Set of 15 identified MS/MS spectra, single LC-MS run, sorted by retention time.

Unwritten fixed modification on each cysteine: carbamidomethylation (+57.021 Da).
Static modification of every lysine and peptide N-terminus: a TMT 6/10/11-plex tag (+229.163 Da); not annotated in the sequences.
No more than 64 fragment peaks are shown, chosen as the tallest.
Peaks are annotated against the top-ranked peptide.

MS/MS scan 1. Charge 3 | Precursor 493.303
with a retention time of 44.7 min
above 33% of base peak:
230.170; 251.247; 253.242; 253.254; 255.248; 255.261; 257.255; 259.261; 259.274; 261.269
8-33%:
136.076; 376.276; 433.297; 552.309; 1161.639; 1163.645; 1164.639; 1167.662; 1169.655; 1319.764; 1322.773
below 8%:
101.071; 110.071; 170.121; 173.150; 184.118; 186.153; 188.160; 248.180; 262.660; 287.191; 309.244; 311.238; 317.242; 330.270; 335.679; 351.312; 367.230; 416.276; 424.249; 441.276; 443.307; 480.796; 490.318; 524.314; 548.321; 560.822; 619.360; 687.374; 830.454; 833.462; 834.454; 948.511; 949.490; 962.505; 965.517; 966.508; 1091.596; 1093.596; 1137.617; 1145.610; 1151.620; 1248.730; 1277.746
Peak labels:
376.276 → y1
490.318 → y2
619.360 → y3
834.454 → y6
287.191 → b1
230.170 → intact tag
Possible identities:
* GKGGTENK: 90%

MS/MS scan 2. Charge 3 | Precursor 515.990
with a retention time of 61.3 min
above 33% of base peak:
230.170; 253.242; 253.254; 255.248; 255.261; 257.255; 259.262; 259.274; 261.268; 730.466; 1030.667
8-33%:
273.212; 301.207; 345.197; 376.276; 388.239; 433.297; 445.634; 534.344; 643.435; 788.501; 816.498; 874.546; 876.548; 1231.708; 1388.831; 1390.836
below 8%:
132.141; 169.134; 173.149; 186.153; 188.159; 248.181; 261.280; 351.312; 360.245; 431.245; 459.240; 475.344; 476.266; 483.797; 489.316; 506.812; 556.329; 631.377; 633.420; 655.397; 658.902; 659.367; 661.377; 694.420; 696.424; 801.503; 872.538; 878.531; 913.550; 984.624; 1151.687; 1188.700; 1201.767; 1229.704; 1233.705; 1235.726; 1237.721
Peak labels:
376.276 → y1
433.297 → y2
534.344 → y3
730.466 → y5
1201.767 → y7
345.197 → b1
459.240 → b2
816.498 → b3
913.550 → b4
506.812 → b5^2+
431.245 → a2
788.501 → a3
230.170 → intact tag
Possible identities:
* DNKPVTGK: 90%

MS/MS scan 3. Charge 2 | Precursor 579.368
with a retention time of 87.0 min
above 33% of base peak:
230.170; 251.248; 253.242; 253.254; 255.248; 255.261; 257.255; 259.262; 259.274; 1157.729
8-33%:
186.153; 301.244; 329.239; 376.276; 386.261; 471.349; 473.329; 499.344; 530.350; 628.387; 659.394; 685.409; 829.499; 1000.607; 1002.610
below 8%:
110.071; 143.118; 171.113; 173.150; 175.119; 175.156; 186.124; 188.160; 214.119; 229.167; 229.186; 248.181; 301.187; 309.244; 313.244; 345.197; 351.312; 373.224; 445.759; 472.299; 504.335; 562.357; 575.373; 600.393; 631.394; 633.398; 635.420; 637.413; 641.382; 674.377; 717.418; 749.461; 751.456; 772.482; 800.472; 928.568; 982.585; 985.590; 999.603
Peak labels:
376.276 → y1
473.329 → y2
530.350 → y3
659.394 → y4
772.482 → y5
829.499 → y6
329.239 → b1
386.261 → b2
499.344 → b3
628.387 → b4
685.409 → b5
641.382 → y4-18
301.244 → a1
471.349 → a3
600.393 → a4
1157.729 → parent
230.170 → intact tag
Possible identities:
* VGLEGPK: 99%

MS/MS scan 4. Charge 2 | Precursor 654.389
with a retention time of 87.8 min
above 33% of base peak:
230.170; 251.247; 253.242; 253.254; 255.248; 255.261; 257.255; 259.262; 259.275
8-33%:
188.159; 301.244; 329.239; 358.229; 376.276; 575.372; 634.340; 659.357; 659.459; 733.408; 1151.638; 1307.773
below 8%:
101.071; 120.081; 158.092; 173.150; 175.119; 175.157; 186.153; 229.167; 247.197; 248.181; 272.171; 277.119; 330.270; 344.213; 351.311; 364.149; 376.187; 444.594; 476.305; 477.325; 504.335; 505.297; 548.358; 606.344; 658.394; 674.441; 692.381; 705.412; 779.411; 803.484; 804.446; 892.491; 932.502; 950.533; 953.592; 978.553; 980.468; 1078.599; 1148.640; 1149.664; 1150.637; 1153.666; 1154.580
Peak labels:
376.276 → y1
504.335 → y2
575.372 → y3
674.441 → y4
803.484 → y5
358.229 → b1
505.297 → b2
634.340 → b3
733.408 → b4
804.446 → b5
932.502 → b6
606.344 → a3
705.412 → a4
1307.773 → parent
101.071 → Imm-Q
120.081 → Imm-F
230.170 → intact tag
Possible identities:
* QFEVAQK: 90%

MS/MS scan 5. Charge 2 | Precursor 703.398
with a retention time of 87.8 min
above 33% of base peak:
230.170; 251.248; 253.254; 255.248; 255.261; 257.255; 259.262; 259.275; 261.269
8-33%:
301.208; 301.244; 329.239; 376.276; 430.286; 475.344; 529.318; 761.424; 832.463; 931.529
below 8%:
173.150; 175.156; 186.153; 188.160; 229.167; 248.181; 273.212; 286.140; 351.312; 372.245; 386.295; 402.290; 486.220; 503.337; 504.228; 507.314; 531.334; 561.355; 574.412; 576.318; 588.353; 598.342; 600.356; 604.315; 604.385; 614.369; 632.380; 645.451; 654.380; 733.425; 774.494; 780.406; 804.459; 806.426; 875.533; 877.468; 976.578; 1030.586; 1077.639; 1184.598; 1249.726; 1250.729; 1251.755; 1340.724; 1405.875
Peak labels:
376.276 → y1
561.355 → y3
877.468 → y6
301.208 → b1
529.318 → b3
600.356 → b4
273.212 → a1
386.295 → a2
230.170 → intact tag
Possible identities:
* ALDAMNGQK: 90%
Probable co-eluting peptide: VTTTEAVVK/2 at m/z 703.44, with b2 430.286, y2 475.344, b3 531.334, y3 574.412, b4 632.380, y4 645.451, b5 761.424, y5 774.494, b6 832.463, b7 931.529, y8 1077.639

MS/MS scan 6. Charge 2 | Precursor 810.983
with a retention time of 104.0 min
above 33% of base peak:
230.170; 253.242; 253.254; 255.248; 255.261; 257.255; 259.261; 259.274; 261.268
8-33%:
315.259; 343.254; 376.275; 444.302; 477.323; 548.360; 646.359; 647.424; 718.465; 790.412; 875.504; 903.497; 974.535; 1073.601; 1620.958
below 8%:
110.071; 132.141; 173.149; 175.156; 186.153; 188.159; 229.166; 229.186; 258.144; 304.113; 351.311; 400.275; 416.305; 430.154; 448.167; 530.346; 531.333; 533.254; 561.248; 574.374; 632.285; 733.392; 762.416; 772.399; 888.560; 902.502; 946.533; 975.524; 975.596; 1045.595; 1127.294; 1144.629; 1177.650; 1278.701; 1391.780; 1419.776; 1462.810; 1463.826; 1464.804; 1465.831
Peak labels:
376.275 → y1
477.323 → y2
548.360 → y3
647.424 → y4
718.465 → y5
975.596 → y8
1177.650 → y10
1278.701 → y11
343.254 → b1
444.302 → b2
531.333 → b3
646.359 → b4
733.392 → b5
790.412 → b6
903.497 → b7
974.535 → b8
1073.601 → b9
1144.629 → b10
530.346 → y3-18
772.399 → b6-18
315.259 → a1
416.305 → a2
762.416 → a6
875.504 → a7
946.533 → a8
1620.958 → parent
258.144 → internal SGI
304.113 → internal TSD
230.170 → intact tag
Possible identities:
* ITSDSGIAVATK: 99%

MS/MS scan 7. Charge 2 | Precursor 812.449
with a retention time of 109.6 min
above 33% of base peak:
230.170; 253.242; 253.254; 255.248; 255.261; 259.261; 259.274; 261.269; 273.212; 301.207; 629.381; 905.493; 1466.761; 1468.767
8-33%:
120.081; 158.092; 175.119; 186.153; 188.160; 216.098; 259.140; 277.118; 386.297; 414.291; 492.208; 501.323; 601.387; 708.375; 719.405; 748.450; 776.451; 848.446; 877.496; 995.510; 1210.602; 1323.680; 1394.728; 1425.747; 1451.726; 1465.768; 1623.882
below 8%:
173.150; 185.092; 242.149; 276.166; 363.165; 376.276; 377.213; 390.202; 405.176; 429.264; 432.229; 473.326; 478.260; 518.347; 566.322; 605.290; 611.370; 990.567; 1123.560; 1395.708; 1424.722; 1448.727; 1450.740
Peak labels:
175.119 → y1
276.166 → y2
377.213 → y3
478.260 → y4
719.405 → y6
848.446 → y7
995.510 → y8
1210.602 → y10
1323.680 → y11
301.207 → b1
414.291 → b2
501.323 → b3
629.381 → b4
776.451 → b5
905.493 → b6
158.092 → y1-17
259.140 → y2-17
611.370 → b4-18
273.212 → a1
386.297 → a2
473.326 → a3
601.387 → a4
748.450 → a5
877.496 → a6
1623.882 → parent
363.165 → internal SQF
390.202 → internal FEI
405.176 → internal QFE
492.208 → internal SQFE
120.081 → Imm-F
230.170 → intact tag
Possible identities:
* AISQFEIQTTTR: 99%

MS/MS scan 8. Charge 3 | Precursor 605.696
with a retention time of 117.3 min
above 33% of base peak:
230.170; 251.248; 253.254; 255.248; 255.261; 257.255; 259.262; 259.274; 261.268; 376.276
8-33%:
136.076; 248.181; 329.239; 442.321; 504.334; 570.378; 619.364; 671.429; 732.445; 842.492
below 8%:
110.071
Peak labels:
376.276 → y1
504.334 → y2
619.364 → y3
732.445 → y4
329.239 → b1
442.321 → b2
570.378 → b3
671.429 → b4
842.492 → b6
230.170 → intact tag
Possible identities:
* VLQTGNQLIDQK: 99%

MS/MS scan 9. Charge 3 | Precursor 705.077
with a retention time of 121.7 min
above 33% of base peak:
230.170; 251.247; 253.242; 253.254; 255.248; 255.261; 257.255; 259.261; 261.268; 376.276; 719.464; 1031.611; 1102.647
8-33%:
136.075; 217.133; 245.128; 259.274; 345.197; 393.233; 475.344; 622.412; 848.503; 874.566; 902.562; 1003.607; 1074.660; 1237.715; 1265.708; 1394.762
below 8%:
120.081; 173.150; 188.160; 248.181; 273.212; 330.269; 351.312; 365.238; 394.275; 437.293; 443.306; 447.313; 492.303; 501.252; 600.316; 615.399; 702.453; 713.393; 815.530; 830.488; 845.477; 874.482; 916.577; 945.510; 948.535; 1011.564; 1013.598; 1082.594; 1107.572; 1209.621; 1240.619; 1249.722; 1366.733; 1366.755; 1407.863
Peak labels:
376.276 → y1
475.344 → y2
622.412 → y3
719.464 → y4
848.503 → y5
1011.564 → y6
1082.594 → y7
345.197 → b1
702.453 → b2
815.530 → b3
902.562 → b4
1031.611 → b5
1102.647 → b6
1265.708 → b7
1394.762 → b8
830.488 → y5-18
1013.598 → b5-18
1074.660 → a6
1237.715 → a7
1366.755 → a8
120.081 → Imm-F
136.075 → Imm-Y
230.170 → intact tag
Possible identities:
* DKLSEAYEPFVK: 99%

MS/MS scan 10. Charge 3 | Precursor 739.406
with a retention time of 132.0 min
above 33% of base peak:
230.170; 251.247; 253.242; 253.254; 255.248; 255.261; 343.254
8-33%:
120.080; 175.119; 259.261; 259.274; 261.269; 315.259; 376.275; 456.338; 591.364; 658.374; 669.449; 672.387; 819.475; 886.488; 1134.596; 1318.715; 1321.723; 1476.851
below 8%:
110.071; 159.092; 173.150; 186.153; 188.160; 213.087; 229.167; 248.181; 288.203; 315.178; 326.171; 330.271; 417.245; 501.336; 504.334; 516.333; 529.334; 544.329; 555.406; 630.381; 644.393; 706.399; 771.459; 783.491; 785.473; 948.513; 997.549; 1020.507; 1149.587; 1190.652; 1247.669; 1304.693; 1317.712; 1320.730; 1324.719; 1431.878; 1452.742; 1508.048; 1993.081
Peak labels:
376.275 → y1
504.334 → y2
544.329 → b3
672.387 → b4
785.473 → b5
997.549 → b7
516.333 → a3
644.393 → a4
230.170 → intact tag
Possible identities:
* TNVQLPDLSSPEAMQK: 90%

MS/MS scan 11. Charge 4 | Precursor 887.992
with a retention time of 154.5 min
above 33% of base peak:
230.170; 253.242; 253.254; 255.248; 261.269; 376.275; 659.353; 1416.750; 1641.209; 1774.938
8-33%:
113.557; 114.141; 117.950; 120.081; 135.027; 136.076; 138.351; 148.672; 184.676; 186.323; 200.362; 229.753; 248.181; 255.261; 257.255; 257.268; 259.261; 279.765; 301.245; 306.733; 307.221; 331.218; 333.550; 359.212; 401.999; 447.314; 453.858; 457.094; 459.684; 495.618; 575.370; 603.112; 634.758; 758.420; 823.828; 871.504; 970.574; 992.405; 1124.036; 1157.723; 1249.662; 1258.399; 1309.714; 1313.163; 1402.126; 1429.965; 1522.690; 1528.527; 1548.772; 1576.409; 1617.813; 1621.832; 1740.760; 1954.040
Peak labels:
376.275 → y1
447.314 → y2
575.370 → y3
659.353 → b4
758.420 → b5
871.504 → b6
970.574 → b7
1416.750 → y11-17
136.076 → Imm-Y
230.170 → intact tag
Possible identities:
* ATEQVLVTYSDQKPPIMSIEDGIQAK: 90%

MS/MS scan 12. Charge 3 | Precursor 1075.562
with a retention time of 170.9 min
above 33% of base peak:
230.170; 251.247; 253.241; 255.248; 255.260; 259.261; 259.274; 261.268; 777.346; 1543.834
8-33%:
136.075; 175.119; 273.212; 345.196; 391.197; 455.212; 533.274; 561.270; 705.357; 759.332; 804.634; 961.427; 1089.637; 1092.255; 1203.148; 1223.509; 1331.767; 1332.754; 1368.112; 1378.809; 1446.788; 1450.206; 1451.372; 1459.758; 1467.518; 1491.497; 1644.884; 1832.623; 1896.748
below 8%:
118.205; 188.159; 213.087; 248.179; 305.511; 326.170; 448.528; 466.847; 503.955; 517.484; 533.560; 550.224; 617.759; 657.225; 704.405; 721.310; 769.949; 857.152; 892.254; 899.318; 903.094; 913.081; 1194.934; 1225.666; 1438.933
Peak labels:
175.119 → y1
1089.637 → y9
1331.767 → y11
1446.788 → y12
1543.834 → y13
1644.884 → y14
345.196 → b1
561.270 → b3
777.346 → b5
961.427 → b7
1223.509 → b9
759.332 → b5-18
533.274 → a3
326.170 → internal PDL
391.197 → internal VYQ
455.212 → internal PDLE
136.075 → Imm-Y
230.170 → intact tag
Possible identities:
* DSETDPSFDKTPDLEVYQILIQGR: 90%

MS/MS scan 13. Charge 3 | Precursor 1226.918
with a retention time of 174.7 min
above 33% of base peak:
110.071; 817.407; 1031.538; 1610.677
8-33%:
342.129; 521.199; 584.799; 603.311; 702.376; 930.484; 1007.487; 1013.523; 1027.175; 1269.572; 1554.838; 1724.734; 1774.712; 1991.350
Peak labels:
1007.487 → y9
1269.572 → y11
1610.677 → y14
1724.734 → y15
603.311 → b4
702.376 → b5
817.407 → b6
930.484 → b7
1031.538 → b8
584.799 → b9^2+
1013.523 → b8-18
342.129 → internal PED
110.071 → Imm-H
Possible identities:
* GGVCVDLTHMNEILSVNPEDFDCTVQSGVTR: 90%

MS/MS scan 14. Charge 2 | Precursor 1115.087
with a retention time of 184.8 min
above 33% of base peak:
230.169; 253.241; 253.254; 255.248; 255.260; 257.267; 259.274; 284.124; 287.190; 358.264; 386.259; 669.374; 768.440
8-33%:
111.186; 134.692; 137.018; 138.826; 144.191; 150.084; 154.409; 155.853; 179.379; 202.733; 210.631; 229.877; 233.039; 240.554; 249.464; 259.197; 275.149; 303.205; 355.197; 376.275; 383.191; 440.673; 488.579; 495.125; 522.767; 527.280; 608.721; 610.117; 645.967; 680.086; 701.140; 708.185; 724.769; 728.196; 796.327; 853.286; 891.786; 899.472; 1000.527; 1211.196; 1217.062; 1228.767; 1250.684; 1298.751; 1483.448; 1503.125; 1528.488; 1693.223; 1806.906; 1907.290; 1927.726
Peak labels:
376.275 → y1
287.190 → b1
386.259 → b2
669.374 → b5
768.440 → b6
899.472 → b7
259.197 → a1
358.264 → a2
284.124 → internal PAD
383.191 → internal VPAD
230.169 → intact tag
Possible identities:
* GVPADVMYCFELLEK: 90%

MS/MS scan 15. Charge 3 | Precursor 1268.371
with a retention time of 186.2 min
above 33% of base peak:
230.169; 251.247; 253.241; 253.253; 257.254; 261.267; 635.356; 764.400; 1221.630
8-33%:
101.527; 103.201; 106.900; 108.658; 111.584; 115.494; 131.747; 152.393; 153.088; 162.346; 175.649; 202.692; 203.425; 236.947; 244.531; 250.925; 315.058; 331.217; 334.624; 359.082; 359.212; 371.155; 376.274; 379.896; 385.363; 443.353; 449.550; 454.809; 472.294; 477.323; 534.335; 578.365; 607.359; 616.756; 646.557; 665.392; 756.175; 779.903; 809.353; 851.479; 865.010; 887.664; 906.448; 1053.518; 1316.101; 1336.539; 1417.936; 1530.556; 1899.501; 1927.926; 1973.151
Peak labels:
376.274 → y1
477.323 → y2
578.365 → y3
665.392 → y4
851.479 → y5
1221.630 → y9
359.212 → b1
472.294 → b2
635.356 → b3
764.400 → b4
331.217 → a1
607.359 → a3
371.155 → internal PADS
230.169 → intact tag
Possible identities:
* EIYEPKPVLLSVEGIDEVIPADSWSTTK: 90%

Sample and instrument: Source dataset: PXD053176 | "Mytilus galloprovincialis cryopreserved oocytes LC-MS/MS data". Material from Mytilus galloprovincialis was analysed. Sample details: material: oocytes; multiplexed conditions: seawater control, DMSO 1.5 M, ethylene glycol 1.5 M, each cryoprotectant with flash freezing or monitored slow freezing; fraction: 5. Proteolysis was carried out with trypsin. Note that the instrument was LTQ Orbitrap Elite.